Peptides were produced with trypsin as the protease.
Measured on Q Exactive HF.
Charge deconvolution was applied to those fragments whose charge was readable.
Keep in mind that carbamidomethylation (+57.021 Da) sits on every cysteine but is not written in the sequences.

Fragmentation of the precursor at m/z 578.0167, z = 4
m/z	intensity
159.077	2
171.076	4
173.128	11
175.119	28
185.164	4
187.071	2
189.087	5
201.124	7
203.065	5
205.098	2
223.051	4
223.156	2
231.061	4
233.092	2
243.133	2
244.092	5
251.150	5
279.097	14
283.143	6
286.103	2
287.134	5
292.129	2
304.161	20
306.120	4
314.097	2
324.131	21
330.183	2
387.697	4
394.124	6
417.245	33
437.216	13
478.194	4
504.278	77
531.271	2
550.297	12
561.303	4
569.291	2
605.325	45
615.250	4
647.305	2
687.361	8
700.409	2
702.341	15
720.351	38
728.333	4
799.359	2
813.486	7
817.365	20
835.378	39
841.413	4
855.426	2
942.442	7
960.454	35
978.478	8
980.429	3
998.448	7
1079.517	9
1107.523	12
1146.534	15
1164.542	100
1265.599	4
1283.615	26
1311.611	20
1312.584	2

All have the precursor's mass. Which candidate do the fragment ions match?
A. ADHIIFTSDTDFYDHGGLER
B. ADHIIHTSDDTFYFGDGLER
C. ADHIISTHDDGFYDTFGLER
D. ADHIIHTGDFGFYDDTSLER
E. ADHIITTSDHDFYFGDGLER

(D)
Matched b and y ion counts: 7 for A, 8 for B, 7 for C, 17 for D and 7 for E.

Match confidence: confident
Annotation: a2 at 159.077; int. TS-H2O at 171.076; int. SL-CO at 173.128; y1 at 175.119; b2 at 187.071; int. TS at 189.087; int. SL at 201.124; int. DD-CO at 203.065; int. FG at 205.098; int. HI-CO at 223.156; int. DD at 231.061; int. LE at 243.133; int. HI at 251.150; int. YD at 279.097; y2-NH3 at 287.134; y2 at 304.161; b3-H2O at 306.120; b3 at 324.131; int. YDD at 394.124; y3 at 417.245; b4 at 437.216; y4 at 504.278; b5 at 550.297; y5 at 605.325; b12-H2O^2+ at 647.305; b6 at 687.361; y6-H2O at 702.341; y6 at 720.351; y7-H2O at 817.365; y7 at 835.378; b9-H2O at 942.442; b9 at 960.454; y8-H2O at 980.429; y8 at 998.448; b10 at 1107.523; b11-H2O at 1146.534; b11 at 1164.542; a12 at 1283.615; b12 at 1311.611